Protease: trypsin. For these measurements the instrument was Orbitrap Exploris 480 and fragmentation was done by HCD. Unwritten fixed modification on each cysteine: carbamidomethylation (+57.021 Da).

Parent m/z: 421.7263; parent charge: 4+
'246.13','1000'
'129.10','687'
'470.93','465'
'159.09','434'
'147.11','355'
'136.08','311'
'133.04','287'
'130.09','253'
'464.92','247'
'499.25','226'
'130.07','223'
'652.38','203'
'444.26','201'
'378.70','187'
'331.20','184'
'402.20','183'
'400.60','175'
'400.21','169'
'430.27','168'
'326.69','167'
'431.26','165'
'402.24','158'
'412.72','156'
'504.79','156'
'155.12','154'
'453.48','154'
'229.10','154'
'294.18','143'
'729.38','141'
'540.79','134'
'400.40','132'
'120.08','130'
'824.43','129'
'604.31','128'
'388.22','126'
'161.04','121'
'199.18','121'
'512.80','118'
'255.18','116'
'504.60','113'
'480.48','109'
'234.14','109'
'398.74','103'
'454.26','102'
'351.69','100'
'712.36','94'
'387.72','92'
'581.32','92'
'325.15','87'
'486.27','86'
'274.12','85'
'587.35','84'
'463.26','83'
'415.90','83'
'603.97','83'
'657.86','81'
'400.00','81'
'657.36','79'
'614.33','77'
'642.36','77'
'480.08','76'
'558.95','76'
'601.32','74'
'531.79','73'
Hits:
* CLPIRGIDGN[+0.9840]GKAPSK (confidence 98%)
Modifications: deamidation on N10 | Calculated mass: 1682.8774 Da | Precursor error: -0.8 ppm | Matched intensity: 40% | Cleavages seen: 9 of 15 | Observed mass: 1682.876 Da
Fragment annotation: {"147.11": "y1+", "234.14": "y2+", "331.20": "y3+", "402.24": "y4+", "587.35": "y6+", "294.18": "y6++", "351.69": "y7++", "657.36": "y13++", "470.93": "y14+++", "274.12": "b2+", "463.26": "b8++", "129.10": "y1-H2O+", "130.09": "y1-NH3+", "133.04": "a1+", "246.13": "a2+", "652.38": "internal PIRGID", "657.86": "y13++ iso1"}